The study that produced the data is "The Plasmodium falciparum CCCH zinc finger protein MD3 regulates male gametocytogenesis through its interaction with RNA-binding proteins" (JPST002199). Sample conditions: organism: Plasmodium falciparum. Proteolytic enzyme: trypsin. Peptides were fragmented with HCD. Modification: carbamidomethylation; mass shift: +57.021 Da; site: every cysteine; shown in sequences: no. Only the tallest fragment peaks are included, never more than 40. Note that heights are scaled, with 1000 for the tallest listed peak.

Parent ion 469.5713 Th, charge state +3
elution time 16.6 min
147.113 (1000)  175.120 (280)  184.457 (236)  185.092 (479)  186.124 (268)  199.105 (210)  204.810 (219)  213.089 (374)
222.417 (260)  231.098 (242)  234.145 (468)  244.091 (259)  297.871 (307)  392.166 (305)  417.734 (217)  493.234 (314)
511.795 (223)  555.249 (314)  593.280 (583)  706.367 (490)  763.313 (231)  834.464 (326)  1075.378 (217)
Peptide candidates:
  ETENVKITEESK 0.99
Calculated mass: 1405.6937 Da
Precursor error: -1.1 ppm
Matched intensity: 55%
Backbone bonds with an ion: 6 of 11
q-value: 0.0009
Order not shown by the fragments: E1-T2, E3-V5, T8-E10
Peaks accounted for:
147.113 (1000) [y1]  175.120 (280) [?]  184.457 (236) [?]  185.092 (479) [?]  186.124 (268) [?]  199.105 (210) [?]  204.810 (219) [?]  213.089 (374) [b2-H2O]
222.417 (260) [?]  231.098 (242) [b2]  234.145 (468) [y2]  244.091 (259) [EN internal]  297.871 (307) [?]  392.166 (305) [?]  417.734 (217) [y7^2]  493.234 (314) [?]
511.795 (223) [?]  555.249 (314) [b5-H2O]  593.280 (583) [y5]  706.367 (490) [y6]  763.313 (231) [?]  834.464 (326) [y7]  1075.378 (217) [?]